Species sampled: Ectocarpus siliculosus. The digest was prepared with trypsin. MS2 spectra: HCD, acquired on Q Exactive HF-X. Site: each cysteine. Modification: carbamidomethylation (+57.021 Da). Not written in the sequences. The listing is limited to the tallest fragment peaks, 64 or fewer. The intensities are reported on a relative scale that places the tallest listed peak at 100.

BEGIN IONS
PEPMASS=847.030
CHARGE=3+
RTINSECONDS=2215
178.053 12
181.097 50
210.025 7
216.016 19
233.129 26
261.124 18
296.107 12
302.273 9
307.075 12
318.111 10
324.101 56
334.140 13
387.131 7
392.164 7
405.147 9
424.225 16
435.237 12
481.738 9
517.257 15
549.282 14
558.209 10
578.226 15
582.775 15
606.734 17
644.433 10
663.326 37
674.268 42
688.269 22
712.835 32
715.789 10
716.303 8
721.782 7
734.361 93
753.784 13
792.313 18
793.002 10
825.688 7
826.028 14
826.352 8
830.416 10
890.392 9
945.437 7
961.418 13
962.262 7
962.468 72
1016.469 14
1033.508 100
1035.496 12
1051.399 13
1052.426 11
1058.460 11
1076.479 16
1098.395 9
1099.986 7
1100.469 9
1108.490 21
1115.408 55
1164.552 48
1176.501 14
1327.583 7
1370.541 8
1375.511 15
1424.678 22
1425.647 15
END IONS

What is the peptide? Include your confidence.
{"YCTNM[+15.9949]EKGDPYMADIANNCKK": "99%"}

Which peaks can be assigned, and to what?
233.129 [int(PY-CO)], 261.124 [int(PY)], 296.107 [a2], 318.111 [int(MAD)], 324.101 [b2], 392.164 [int(PYM)], 424.225 [y7^2], 435.237 [y3], 481.738 [y8^2], 517.257 [y9^2], 549.282 [y4], 558.209 [b9^2], 578.226 [int(PYMAD)], 582.775 [y10^2], 606.734 [b10^2], 663.326 [y5], 688.269 [b11^2], 712.835 [y12^2], 734.361 [y6], 753.784 [b12^2], 830.416 [y7-NH3], 945.437 [y8-NH3], 962.468 [y8], 1033.508 [y9], 1098.395 [b9-NH3], 1099.986 [y19-NH3^2], 1108.490 [y19^2], 1115.408 [b9], 1164.552 [y10]